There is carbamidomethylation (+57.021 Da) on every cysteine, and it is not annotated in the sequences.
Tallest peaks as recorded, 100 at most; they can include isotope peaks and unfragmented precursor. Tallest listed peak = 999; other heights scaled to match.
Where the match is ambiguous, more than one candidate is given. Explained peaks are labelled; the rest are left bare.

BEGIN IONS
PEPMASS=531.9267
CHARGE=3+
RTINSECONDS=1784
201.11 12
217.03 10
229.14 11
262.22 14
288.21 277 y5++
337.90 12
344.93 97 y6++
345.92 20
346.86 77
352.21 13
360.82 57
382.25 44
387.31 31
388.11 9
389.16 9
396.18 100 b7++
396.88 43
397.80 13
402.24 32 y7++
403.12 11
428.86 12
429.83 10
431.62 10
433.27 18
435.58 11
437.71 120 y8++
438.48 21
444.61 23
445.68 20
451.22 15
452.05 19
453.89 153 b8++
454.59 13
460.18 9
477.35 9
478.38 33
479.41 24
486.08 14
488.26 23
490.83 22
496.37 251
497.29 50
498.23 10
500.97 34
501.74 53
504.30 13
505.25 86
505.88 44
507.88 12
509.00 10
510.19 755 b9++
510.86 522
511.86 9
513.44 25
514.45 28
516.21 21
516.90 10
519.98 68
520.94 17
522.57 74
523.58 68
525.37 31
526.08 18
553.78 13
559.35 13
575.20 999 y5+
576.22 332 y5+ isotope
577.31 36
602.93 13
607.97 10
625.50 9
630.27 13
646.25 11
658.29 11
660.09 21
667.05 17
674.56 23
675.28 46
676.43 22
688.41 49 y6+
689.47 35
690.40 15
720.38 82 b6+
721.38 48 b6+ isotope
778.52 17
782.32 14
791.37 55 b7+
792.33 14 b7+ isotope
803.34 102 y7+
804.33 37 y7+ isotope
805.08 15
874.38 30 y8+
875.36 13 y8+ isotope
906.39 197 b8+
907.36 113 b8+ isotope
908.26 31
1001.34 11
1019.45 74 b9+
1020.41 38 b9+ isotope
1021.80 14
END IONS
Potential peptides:
1. DTKDFLADIPSEDK 99%
Mods: none
Calculated monoisotopic mass: 1592.7570 Da
Precursor mass error: +0.8 ppm
Explained intensity: 59%
Bond coverage: 4 of 13
From protein: Lysophospholipase (B2M23_00475, A0AAC9QQZ1)
Position in protein: 221-234
Taxon: Eubacterium limosum
Stretches of unproven order: D1-L6, P10-K14

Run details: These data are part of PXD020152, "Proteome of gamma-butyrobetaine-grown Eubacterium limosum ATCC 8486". Species sampled: Eubacterium limosum. The sample: strain: ATCC 8486; genome: CP019962.1; material: cells; treatment: gamma-butyrobetaine as growth substrate; dose: 50 mM; medium: defined anaerobic low salt medium. Digestion enzyme: trypsin. The data come from Orbitrap Fusion. Fragment masses are of low resolution, good to about 0.5 m/z.